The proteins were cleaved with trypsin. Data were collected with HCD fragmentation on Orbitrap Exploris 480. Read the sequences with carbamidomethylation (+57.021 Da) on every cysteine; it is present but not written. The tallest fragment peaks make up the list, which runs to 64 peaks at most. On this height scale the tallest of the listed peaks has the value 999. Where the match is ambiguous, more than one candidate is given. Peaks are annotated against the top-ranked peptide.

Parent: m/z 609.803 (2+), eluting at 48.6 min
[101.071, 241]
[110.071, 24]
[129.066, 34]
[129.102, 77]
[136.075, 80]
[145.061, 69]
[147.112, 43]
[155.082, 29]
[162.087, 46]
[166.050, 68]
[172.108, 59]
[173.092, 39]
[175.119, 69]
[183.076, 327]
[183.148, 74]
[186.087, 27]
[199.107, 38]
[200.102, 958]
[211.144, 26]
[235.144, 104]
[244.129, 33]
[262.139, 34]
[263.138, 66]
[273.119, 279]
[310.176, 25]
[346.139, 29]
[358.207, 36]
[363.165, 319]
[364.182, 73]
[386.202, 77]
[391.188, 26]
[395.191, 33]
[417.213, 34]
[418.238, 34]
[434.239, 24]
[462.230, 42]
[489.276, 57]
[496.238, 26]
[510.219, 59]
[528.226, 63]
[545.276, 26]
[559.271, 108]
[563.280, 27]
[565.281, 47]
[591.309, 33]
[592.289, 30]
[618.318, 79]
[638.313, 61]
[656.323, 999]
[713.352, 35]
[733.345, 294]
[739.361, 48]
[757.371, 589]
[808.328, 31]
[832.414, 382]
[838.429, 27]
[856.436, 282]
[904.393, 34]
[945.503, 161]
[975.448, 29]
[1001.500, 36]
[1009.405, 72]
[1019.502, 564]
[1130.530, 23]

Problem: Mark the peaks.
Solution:
m/z 101.071: imm. Q
m/z 129.102: y1-H2O
m/z 136.075: imm. Y
m/z 147.112: y1
m/z 172.108: a2
m/z 183.076: b2-NH3
m/z 199.107: internal-TP
m/z 200.102: b2
m/z 235.144: internal-YV-CO
m/z 244.129: y2-H2O
m/z 262.139: y2
m/z 263.138: internal-YV
m/z 346.139: b3-NH3
m/z 363.165: b3
m/z 395.191: internal-PPAE
m/z 434.239: a4
m/z 462.230: b4
m/z 510.219: internal-PPAED
m/z 545.276: b5-H2O
m/z 559.271: y5
m/z 563.280: b5
m/z 565.281: y10-H2O^2+
m/z 638.313: y6-H2O
m/z 656.323: y6
m/z 739.361: y7-H2O
m/z 757.371: y7
m/z 838.429: y8-H2O
m/z 856.436: y8
m/z 1001.500: y9-H2O
m/z 1019.502: y9
m/z 1130.530: y10-NH3

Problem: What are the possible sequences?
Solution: AQYVTPPAEDK, 99%
Further peaks fit a co-eluting peptide: SGQIVDEAATAR (2+), giving b2 145.061, y1 175.119, b3 273.119, b4 386.202, y4 418.238, y5 489.276, y6 618.318, y7 733.345, y8 832.414, y9 945.503